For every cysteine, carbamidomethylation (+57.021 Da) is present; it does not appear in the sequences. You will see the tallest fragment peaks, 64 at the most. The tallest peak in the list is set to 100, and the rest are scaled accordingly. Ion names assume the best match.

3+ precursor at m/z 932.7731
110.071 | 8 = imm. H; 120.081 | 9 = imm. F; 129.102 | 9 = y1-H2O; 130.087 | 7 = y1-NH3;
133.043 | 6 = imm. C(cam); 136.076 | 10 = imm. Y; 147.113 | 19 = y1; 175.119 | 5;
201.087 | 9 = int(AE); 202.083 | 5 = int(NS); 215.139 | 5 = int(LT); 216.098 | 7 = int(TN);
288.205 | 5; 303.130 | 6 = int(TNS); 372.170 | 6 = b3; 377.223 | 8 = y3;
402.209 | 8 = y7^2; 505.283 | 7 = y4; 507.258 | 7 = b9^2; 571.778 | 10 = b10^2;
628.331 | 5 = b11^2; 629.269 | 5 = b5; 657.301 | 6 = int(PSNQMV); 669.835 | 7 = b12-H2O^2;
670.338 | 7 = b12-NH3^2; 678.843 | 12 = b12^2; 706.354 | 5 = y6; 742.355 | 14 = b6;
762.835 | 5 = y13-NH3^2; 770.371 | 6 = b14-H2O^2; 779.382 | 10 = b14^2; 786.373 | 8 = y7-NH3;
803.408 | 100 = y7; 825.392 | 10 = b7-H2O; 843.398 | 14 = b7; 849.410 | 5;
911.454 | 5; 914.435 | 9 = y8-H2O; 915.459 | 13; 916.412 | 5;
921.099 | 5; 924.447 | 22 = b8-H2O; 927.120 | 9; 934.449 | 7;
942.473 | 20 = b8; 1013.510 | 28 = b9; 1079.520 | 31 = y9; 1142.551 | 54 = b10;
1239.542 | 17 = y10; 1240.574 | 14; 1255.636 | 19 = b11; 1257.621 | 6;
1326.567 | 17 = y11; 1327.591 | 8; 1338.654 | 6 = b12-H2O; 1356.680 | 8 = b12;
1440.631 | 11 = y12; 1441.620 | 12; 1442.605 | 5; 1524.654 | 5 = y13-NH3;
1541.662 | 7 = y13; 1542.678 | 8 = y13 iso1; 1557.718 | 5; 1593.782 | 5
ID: AYHEQLTVAEITNSCFEPSNQMVK [99%]
Calculated monoisotopic mass: 2795.2895 Da; Cleavages seen: 17 of 23

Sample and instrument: Species sampled: Scophthalmus maximus. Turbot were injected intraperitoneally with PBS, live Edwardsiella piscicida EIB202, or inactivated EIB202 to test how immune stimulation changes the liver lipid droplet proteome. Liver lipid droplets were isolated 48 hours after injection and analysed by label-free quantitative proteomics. Sample conditions: material: liver lipid droplets; time: 48 hours post-injection; treatment: PBS injection (control). The peptides come from proteins digested with trypsin. The instrument was Q Exactive HF, and the fragmentation method was HCD.